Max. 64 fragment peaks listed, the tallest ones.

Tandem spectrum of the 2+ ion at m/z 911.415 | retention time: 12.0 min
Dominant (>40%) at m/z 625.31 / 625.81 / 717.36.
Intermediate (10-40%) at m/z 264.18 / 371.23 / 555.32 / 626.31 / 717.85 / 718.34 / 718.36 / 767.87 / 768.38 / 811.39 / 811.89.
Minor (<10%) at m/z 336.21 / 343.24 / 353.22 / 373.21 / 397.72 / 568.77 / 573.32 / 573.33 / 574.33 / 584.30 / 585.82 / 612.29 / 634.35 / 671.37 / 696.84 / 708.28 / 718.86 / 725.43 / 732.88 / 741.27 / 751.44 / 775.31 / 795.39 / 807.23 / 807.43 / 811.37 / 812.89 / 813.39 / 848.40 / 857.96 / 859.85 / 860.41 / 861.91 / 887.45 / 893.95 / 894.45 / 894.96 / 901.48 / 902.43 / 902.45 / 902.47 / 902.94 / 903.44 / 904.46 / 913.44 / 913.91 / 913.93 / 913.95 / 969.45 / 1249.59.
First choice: SISTPSPPSSSQNDFDR
Probability correct: 0.55
Lower-ranked matches: something else, probability 0.45
Measured neutral mass: 1820.815 Da
Ions assigned: [(371.23, "b4-H2O"), (555.32, "b6-H2O"), (573.32, "b6"), (625.31, "y11^2+"), (717.36, "y13^2+"), (767.87, "y14^2+"), (811.39, "y15^2+"), (902.45, "parent-H2O^2+"), (913.44, "a10"), (1249.59, "y11")]

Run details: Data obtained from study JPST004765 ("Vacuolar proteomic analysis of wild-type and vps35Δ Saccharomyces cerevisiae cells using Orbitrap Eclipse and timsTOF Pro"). The sample was taken from Saccharomyces cerevisiae. Proteins were digested with trypsin. Fragments were measured at unit resolution, so match them within 0.5 m/z.